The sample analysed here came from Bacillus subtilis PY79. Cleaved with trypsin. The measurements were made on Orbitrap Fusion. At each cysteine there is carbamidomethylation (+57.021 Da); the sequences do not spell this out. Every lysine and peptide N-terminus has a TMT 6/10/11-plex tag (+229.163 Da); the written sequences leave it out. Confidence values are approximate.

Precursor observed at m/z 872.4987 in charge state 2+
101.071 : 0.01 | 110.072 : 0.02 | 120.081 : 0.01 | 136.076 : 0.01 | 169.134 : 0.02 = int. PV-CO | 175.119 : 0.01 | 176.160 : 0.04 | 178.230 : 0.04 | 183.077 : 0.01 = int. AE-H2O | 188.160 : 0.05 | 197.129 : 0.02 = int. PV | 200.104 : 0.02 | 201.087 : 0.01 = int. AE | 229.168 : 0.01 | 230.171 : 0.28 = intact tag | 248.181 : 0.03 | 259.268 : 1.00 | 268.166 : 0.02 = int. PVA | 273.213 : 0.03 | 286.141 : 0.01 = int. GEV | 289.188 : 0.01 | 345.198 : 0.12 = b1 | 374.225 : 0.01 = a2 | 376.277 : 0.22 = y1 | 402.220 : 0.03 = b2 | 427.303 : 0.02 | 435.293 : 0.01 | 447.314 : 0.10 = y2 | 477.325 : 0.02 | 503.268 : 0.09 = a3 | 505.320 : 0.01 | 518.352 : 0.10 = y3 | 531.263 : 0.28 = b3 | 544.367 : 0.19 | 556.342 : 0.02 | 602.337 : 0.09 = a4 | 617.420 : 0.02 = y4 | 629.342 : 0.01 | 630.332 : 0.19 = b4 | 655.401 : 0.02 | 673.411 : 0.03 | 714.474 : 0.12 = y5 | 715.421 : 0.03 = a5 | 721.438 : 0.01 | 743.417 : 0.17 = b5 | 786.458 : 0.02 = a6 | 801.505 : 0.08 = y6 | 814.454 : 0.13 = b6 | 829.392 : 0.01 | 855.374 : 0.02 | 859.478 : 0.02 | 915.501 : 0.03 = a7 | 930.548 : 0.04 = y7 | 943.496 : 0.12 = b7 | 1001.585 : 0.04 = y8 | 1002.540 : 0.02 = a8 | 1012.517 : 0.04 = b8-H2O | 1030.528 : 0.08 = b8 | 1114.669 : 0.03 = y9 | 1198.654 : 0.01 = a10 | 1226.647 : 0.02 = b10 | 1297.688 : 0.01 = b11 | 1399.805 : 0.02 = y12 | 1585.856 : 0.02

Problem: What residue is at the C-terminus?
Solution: K, lysine.

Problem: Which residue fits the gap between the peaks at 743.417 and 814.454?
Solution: The gap is 71.037, which matches alanine (A), residue mass 71.037.

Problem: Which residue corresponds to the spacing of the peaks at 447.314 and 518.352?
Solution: With a residue mass of 71.037, alanine (A) matches the gap of 71.038.

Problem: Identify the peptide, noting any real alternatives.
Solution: DGEVLAESPVAAK
P(correct): 0.99
Competing matches: -

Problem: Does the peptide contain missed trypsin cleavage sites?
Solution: The peptide contains none.

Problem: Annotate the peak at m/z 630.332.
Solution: m/z: 630.332 | Ion: b4 | Description: the first 4 residues (DGEV), charge 1+